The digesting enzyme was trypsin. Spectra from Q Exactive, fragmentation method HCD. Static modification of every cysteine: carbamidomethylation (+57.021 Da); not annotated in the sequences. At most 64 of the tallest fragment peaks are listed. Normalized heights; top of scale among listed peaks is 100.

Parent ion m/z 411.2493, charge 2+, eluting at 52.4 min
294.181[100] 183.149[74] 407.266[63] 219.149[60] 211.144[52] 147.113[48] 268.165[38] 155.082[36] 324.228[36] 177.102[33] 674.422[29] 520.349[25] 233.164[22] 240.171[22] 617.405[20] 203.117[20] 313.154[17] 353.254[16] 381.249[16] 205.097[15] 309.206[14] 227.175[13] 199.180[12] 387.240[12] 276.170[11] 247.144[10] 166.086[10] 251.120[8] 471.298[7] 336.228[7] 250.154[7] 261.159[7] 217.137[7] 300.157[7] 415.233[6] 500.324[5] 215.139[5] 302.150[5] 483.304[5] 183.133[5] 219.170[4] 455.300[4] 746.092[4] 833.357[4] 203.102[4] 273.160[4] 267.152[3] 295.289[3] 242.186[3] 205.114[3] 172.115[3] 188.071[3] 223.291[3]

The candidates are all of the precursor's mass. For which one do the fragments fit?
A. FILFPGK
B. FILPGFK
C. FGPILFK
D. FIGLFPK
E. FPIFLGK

FGPILFK, choice C.

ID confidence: 99%
What each peak is: 147.113 is y1, 177.102 is a2, 205.097 is b2, 268.165 is internal-GPI, 276.170 is y2-H2O, 294.181 is y2, 302.150 is b3, 309.206 is y5 2+, 324.228 is internal-PIL, 381.249 is internal-GPIL, 387.240 is a4, 407.266 is y3, 415.233 is b4, 471.298 is internal-PILF, 520.349 is y4, 617.405 is y5, 674.422 is y6